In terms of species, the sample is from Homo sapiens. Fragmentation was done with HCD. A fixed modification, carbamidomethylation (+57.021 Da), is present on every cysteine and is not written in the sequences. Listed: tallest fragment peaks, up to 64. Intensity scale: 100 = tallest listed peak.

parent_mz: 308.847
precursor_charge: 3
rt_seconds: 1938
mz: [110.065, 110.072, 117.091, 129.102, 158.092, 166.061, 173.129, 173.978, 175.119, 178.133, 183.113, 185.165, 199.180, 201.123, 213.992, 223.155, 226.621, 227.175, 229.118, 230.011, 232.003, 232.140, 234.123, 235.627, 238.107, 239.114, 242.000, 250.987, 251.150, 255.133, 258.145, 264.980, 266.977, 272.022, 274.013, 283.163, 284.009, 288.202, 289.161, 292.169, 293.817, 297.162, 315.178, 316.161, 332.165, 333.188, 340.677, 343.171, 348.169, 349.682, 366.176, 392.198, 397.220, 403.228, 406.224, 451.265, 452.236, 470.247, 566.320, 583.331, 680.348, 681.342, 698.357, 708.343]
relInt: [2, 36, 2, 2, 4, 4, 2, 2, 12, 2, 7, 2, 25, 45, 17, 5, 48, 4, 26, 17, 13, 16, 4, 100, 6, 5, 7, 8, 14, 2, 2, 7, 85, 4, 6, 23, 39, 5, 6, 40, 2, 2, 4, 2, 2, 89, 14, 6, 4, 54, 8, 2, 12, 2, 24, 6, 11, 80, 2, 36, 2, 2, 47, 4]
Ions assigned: 175.119 y1 +R; 232.140 y2 +G; 333.188 y3 +T; 470.247 y4 +H; 235.627 y4(2+); 583.331 y5 +L; 292.169 y5(2+); 698.357 y6 +D; 349.682 y6(2+); 406.224 y7(2+) +I; 227.175 b2 +II; 158.092 y1-NH3; 315.178 y3-H2O; 316.161 y3-NH3; 452.236 y4-H2O; 226.621 y4-H2O(2+); 283.163 y5-H2O(2+); 680.348 y6-H2O; 340.677 y6-H2O(2+); 397.220 y7-H2O(2+); 199.180 a2; 201.123 int ID-CO; 223.155 int LH-CO; 229.118 int ID; 239.114 int HT; 251.150 int LH; 366.176 int DLH; 110.072 imm(H)
Top hit: IIDLHTGR
Est. probability: 99%
Alternative assignments: -
Modified residues: none | Chemical formula: C40H69N13O12 | Monoisotopic mass: 923.5189 Da | Bond coverage: 7 of 7 | Source protein: DET1 homolog (DET1, Q7L5Y6) | Location: 195-202 | Protein's organism: Homo sapiens | Precursor neutral mass: 923.519 Da